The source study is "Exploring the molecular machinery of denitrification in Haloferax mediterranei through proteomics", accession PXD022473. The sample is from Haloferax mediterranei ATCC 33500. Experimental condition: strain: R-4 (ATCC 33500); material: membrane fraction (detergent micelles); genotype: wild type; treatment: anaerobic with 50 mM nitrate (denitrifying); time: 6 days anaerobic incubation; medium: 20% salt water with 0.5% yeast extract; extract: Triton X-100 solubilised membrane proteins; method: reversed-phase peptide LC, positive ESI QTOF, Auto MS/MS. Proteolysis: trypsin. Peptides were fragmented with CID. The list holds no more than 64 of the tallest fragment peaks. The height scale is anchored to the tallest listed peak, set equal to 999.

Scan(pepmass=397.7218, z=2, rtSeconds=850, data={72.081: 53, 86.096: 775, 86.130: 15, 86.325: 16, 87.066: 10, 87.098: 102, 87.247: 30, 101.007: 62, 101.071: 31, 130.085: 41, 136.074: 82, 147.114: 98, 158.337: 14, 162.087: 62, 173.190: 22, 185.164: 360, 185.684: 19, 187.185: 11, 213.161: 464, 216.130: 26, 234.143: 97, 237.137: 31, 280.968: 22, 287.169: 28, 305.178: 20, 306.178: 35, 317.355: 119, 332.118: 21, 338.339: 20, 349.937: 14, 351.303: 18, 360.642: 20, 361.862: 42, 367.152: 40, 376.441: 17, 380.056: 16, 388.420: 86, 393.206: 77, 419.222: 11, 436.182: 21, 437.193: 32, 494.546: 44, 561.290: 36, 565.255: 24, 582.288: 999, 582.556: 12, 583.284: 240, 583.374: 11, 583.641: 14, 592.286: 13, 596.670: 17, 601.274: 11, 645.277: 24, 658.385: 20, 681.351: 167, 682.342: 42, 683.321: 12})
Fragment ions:
72.081,imm. V
86.096,imm. L/I
130.085,y1-17
136.074,imm. Y
147.114,y1
185.164,a2
213.161,b2
216.130,y2-18
234.143,y2
287.169,y3-18
305.178,y3
419.222,y4
436.182,internal-YNAS
561.290,b5
565.255,y5-17
582.288,y5
681.351,y6
Putative peptide: IVYNASK
Estimated confidence: very strong, 99%
Mods: none | Precursor error: -5.5 ppm | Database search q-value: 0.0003 | Protein match: DUF502 domain-containing protein (HFX_0315, I3R1E4) | Protein's organism: Haloferax mediterranei | Precursor neutral mass: 793.429 Da | Order not fixed by the main ion series: none